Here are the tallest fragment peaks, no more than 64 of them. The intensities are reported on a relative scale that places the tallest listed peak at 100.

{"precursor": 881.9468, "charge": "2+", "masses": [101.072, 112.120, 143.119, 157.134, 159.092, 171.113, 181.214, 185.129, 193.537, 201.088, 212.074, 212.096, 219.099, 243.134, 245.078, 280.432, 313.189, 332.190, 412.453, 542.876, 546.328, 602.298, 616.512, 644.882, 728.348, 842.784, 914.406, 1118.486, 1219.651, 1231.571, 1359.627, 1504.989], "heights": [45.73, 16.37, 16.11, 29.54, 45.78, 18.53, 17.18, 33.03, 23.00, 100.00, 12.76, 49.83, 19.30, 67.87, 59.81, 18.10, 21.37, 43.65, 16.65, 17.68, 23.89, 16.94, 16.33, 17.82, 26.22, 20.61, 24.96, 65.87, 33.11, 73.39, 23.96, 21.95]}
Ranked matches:
- DEIWTSDSGLITIAGGK, probability 0.90
Mods: none; Formula: C77H123N19O28; Calculated monoisotopic mass: 1761.8785 Da; Bond coverage: 4 of 16; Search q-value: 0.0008; Species: Bacillus subtilis; Neutral mass: 1761.879 Da; Stretches of unproven order: D1-E2, I3-W4, T5-I11, T12-I13, A14-K17
Peak assignments: {"332.190": "y4", "546.328": "y6", "1219.651": "y13", "245.078": "b2", "159.092": "imm. W"}

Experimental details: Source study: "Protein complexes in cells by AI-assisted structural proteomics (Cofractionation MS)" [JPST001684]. Sample species: Bacillus subtilis subsp. subtilis str. 168. Experimental condition: strain: 168. The digesting enzyme was trypsin. Instrument for these spectra: Q Exactive.